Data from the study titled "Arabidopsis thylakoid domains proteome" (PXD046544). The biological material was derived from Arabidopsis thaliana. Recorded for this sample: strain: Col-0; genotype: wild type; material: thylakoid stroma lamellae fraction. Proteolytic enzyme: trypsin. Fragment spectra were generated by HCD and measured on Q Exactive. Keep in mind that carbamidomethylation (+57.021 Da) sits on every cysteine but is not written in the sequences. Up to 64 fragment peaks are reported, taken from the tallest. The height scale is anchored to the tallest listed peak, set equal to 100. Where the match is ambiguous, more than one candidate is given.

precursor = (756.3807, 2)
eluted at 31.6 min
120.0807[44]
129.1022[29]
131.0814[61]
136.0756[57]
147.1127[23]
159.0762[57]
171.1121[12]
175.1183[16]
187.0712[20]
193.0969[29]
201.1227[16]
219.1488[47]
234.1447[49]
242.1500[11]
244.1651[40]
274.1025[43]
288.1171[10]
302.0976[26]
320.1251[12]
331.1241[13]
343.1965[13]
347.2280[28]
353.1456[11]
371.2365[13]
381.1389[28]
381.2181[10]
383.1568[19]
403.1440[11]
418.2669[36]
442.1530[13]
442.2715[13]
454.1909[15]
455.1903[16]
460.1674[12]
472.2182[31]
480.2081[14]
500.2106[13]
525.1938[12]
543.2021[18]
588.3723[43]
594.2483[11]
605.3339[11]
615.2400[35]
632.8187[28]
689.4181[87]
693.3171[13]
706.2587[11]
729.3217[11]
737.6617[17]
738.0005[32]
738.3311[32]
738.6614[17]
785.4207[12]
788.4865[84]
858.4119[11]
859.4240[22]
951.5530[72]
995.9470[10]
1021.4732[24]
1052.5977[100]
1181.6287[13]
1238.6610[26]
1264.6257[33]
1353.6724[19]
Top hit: SADGETYVTGLAISK [0.99]
Modified residues: none
Formula: C65H106N16O25
Monoisotopic mass: 1510.7515 Da
Precursor mass error: -3.1 ppm
Explained intensity: 57%
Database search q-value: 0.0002
Precursor neutral mass: 1510.747 Da
Order not fixed by the main ion series: S1-A2, G10-L11
Fragment annotation: {"147.1127": "y(1) +K", "234.1447": "y(2) +S", "347.2280": "y(3) +I", "418.2669": "y(4) +A", "588.3723": "y(6) +GL", "689.4181": "y(7) +T", "788.4865": "y(8) +V", "951.5530": "y(9) +Y", "1052.5977": "y(10) +T", "1238.6610": "y(12) +GE", "159.0762": "b(2) +SA", "274.1025": "b(3) +D", "331.1241": "b(4) +G", "460.1674": "b(5) +E", "129.1022": "y(1)-H2O", "442.1530": "b(5)-H2O", "543.2021": "b(6)-H2O", "131.0814": "a(2)", "171.1121": "GL internal", "187.0712": "AD internal", "201.1227": "VT internal", "242.1500": "GLA internal", "288.1171": "GET internal", "302.0976": "DGE internal", "343.1965": "TGLA internal", "403.1440": "DGET internal", "136.0756": "Imm-Y"}